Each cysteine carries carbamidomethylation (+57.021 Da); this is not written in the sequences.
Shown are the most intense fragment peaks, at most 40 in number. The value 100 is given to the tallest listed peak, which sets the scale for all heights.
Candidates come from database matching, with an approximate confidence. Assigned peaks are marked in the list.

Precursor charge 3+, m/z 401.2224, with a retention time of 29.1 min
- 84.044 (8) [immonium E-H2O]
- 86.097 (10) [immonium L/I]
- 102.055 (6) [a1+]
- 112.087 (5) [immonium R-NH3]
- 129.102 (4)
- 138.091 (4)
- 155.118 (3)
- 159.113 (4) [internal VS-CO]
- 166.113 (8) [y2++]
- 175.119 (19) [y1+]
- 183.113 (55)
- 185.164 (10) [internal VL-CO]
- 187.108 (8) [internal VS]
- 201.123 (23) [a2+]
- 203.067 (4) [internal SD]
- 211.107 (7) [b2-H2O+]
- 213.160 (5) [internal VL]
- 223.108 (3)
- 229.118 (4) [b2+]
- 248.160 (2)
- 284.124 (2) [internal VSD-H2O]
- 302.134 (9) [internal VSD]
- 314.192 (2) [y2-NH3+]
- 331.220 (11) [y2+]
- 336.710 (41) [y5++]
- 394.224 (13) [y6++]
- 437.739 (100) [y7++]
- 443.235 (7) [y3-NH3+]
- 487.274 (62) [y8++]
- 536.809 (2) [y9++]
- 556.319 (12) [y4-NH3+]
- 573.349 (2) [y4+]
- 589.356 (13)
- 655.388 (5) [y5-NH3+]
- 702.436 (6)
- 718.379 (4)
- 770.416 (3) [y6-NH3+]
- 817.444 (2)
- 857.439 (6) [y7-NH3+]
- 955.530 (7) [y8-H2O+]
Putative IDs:
1. EVVSDVLERR 99%
Molecular formula: C50H88N16O18 | Theoretical neutral mass: 1200.6463 Da | Error: -0.7 ppm | Share of listed intensity explained: 81% | Species: Sordaria macrospora | Precursor neutral mass: 1200.645 Da | Order taken from the database: L7-E8

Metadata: Species sampled: Sordaria macrospora. Proteogenomics study refining the genome annotation of the model fungus Sordaria macrospora by combining database searches, six-frame translation and de novo peptide sequencing. Wild-type mycelium was grown in different media (BMM, CM, SWG) and for different times (2 to 7 days) to cover developmental and physiological states, including detection of A-to-I RNA editing events. Sample details: strain: R19027 (wild type); genotype: wild type; genome: PRJNA391581; material: mycelium; time: 7 days; medium: BMM liquid medium; method: trypsin digestion, pH 8. Protease used: trypsin.